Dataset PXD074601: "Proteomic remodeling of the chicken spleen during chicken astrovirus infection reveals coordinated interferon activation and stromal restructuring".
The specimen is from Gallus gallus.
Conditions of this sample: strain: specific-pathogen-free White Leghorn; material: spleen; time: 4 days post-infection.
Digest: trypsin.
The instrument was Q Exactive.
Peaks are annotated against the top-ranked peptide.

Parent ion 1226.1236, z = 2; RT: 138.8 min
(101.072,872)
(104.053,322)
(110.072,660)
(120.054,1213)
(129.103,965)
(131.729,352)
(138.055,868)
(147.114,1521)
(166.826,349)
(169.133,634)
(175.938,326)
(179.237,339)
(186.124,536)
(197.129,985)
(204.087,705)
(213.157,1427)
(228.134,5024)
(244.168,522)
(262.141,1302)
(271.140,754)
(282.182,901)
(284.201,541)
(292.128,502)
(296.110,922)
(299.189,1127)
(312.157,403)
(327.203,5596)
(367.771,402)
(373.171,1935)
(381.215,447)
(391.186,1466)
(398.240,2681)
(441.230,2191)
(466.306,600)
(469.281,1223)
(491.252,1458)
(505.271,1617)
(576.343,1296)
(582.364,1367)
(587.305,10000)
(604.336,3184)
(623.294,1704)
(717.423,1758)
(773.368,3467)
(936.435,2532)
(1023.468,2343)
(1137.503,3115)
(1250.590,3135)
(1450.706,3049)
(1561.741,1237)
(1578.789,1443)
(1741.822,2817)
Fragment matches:
147.114 → y1
262.141 → y2
391.186 → y3
587.305 → y5
773.368 → y7
936.435 → y8
1023.468 → y9
1137.503 → y10
1250.590 → y11
1450.706 → y13
1578.789 → y14
1741.822 → y15
228.134 → b2
327.203 → b3
582.364 → b6
129.103 → y1-H2O
373.171 → y3-H2O
1561.741 → y14-NH3
169.133 → int PV-CO
197.129 → int PV
271.140 → int AAQ
292.128 → int QY
398.240 → int NVLA
101.072 → Q immonium
Potential peptides:
1. INVLAAQYQSLLNSYGEPVEDK	98%
Mass error: -0.1 ppm | Backbone bonds with an ion: 15 of 21 | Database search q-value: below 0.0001 | Measured neutral mass: 2450.233 Da | Order not shown by the fragments: I1-N2, L4-A6, S10-L11, G16-E17, P18-V19